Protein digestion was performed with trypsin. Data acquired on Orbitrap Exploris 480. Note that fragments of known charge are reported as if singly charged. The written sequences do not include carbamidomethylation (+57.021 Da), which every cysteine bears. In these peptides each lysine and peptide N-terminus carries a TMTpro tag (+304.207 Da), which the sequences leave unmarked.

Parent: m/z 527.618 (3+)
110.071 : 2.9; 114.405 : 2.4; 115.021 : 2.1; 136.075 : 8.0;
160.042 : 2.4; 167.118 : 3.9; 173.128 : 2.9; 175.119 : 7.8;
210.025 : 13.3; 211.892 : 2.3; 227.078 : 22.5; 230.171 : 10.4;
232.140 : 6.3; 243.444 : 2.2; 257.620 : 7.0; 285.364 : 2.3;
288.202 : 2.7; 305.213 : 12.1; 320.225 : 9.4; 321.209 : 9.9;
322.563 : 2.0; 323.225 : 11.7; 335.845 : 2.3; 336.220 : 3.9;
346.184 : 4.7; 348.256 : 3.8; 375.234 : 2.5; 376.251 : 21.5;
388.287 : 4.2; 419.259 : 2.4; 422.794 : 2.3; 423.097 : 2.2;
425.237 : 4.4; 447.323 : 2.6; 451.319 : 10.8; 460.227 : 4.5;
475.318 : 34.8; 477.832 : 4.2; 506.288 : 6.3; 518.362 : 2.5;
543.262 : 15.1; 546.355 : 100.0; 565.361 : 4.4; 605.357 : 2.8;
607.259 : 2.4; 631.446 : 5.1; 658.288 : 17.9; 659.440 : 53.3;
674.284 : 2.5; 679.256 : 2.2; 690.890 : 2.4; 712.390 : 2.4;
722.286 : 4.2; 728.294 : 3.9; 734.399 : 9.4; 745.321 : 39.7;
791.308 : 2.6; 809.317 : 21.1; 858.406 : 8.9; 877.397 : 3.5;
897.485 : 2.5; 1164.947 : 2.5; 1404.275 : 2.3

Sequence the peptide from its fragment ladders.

The precursor's neutral mass is 1579.832 Da, given m/z 527.618 and charge 3+.

Reading the y ions from the C-terminus, with water plus a proton (19.018) as the start:
y1 175.119: +156.101 = R
y2 232.140: +57.021 = G
y3 346.184: +114.044 = N
y4 460.227: +114.043 = N
y5 607.259: +147.032 = M(+15.99)
y6 722.286: +115.027 = D
y7 809.317: +87.031 = S
Between the last y ion and the whole peptide (MH+): 771.52 = unidentified residues

b series (read from the N-terminus; start 1.007, a proton):
b1 376.251: +375.244 = A with the terminal +304.21
b2 475.318: +99.067 = V
b3 546.355: +71.037 = A
b4 659.440: +113.085 = L/I

Between the cleavages of b 659.440 and y 809.317, by the precursor mass: 113.09 = L/I

Spectrum assigned to AVALLSDM(ox)NNGR (calc. 1579.831 Da). The ladders do not distinguish L from I.

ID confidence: 99%
Fragment assignments:
| m/z | ion |
|---|---|
| 175.119 | y(1) |
| 232.140 | y(2) |
| 305.213 | whole tag |
| 346.184 | y(3) |
| 348.256 | a(1) |
| 376.251 | b(1) |
| 447.323 | a(2) |
| 460.227 | y(4) |
| 475.318 | b(2) |
| 518.362 | a(3) |
| 543.262 | y(5)-CH4SO |
| 546.355 | b(3) |
| 607.259 | y(5) |
| 631.446 | a(4) |
| 658.288 | y(6)-CH4SO |
| 659.440 | b(4) |
| 722.286 | y(6) |
| 745.321 | y(7)-CH4SO |
| 791.308 | y(7)-H2O |
| 809.317 | y(7) |
| 858.406 | y(8)-CH4SO |